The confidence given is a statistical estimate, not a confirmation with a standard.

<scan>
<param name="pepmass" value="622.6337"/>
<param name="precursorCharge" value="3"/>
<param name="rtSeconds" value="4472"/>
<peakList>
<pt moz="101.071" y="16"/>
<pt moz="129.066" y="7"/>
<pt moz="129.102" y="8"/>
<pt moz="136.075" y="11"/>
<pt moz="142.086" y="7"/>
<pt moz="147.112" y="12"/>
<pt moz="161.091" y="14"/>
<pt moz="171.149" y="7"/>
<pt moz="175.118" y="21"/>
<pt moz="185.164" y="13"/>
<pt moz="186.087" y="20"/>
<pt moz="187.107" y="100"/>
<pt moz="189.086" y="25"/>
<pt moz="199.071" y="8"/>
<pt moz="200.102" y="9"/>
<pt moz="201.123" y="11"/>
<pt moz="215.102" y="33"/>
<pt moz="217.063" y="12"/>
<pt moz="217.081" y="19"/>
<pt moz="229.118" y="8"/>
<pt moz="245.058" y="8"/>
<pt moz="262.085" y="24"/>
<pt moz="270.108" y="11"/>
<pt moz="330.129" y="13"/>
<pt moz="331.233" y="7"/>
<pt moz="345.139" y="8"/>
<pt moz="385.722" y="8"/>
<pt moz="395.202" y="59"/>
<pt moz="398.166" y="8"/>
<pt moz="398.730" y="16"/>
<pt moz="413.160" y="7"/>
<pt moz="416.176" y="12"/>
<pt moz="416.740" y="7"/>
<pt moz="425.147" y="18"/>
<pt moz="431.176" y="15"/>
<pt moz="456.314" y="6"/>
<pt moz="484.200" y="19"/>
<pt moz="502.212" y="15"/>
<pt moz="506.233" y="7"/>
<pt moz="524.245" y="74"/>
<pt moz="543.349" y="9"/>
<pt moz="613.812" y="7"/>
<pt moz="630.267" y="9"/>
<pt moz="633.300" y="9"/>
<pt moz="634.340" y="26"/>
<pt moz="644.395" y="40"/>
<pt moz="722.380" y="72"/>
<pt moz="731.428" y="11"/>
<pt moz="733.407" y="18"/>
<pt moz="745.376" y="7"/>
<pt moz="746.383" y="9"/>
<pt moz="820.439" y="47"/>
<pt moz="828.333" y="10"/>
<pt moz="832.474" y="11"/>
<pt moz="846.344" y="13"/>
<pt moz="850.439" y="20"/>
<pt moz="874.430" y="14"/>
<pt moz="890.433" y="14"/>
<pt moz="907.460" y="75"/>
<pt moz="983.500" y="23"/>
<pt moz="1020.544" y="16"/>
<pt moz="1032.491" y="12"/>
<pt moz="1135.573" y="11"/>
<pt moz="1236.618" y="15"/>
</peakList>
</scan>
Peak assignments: y1 +R 175.118; y3 +GY 395.202; y4 +E 524.245; y6 +VV 722.380; y7 +Q 850.439; y8 +G 907.460; y9 +I 1020.544; y10 +D 1135.573; y11 +T 1236.618; b2 +DV 215.102; b3 +D 330.129; b4 +T 431.176; b5 +A 502.212; b6 +Q 630.267; b8 +TD 846.344; y4-H2O 506.233; y8-NH3 890.433; b5-H2O 484.200; b8-H2O 828.333; a2 187.107; internal GQ 186.087; internal DT-CO 189.086; internal DT-H2O 199.071; internal AQ 200.102; internal DI-CO 201.123; internal DT 217.081; internal DI 229.118; internal QTD 345.139; internal DTAQ 416.176; Imm-Q 101.071; Imm-Y 136.075
ID: DVDTAQTDIGQVVEGYR - 99%
Modifications: none
Elemental formula: C78H124N22O31
Precursor error: -0.5 ppm
Cleavages seen: 13 of 16
Species: Vibrio cholerae
Precursor neutral mass: 1864.879 Da
Residues the ladder does not order: D1-V2, G15-Y16

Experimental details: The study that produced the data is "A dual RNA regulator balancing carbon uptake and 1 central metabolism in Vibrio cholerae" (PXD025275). Organism of origin: Vibrio cholerae O1 biovar El Tor str. N16961. Sample details: material: cell lysate immunoprecipitate; genotype: wild type with SPA-tagged vcdP over-expression plasmid; treatment: anti-FLAG pull-down; medium: LB; time: mid-log phase. The protein sample was treated with trypsin for digestion. Fragmentation by HCD; spectra measured on Q Exactive Plus.